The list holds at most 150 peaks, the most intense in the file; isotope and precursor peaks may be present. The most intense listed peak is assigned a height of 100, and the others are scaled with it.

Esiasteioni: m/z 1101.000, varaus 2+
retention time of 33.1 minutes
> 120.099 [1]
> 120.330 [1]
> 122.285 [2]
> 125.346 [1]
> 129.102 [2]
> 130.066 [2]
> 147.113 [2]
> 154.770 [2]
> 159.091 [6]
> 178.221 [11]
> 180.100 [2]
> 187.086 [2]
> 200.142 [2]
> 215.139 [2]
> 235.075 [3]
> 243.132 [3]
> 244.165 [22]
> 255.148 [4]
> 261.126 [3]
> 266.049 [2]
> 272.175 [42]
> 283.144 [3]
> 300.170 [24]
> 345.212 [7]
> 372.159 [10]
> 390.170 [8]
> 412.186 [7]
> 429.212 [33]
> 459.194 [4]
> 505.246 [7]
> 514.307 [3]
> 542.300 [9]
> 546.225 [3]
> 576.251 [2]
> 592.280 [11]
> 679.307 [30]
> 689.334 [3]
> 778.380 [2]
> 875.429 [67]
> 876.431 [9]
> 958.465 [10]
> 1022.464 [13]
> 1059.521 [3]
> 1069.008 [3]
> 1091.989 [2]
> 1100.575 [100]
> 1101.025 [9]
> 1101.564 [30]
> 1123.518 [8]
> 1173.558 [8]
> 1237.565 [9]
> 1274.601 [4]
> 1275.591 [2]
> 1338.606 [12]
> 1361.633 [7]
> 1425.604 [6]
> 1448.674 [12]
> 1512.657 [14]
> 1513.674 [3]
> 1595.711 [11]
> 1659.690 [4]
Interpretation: WIEIM(ox)SSTNTM(ox)PVSSC(cam)TPK (99%)
Elemental formula: C92H149N23O33S3 | Calculated monoisotopic mass: 2199.9850 Da | Explained intensity: 70% | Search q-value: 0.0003 | Neutral mass: 2199.985 Da
Fragment ions:
ion	m/z
y1	147.113
y2	244.165
y3	345.212
y4	505.246
y5	592.280
y6	679.307
y7	778.380
y8	875.429
y9	1022.464
y10	1123.518
y11	1237.565
y12	1338.606
y13	1425.604
y14	1512.657
y15	1659.690
b2	300.170
b3	429.212
b4	542.300
b5	689.334
y1-H2O	129.102
y9-CH4SO	958.465
y10-CH4SO	1059.521
y11-CH4SO	1173.558
y12-CH4SO	1274.601
y13-CH4SO	1361.633
y14-CH4SO	1448.674
y15-CH4SO	1595.711
a2	272.175
a4	514.307
precursor-CH4SO^2+	1069.008
precursor-H2O^2+	1091.989
int(IE-CO)	215.139
int(M(ox)S)	235.075
int(IE)	243.132
int(IM(ox))	261.126
int(EIM(ox)-H2O)	372.159
int(EIM(ox))	390.170
immonium W	159.091
y8 13C	876.431
y12-CH4SO 13C	1275.591
y14 13C	1513.674

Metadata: Experimental condition: run type: standard; material: synthetic tryptic peptide pool. Recorded with HCD fragmentation (instrument: Orbitrap Fusion ETD). The sample consists of synthetic peptides.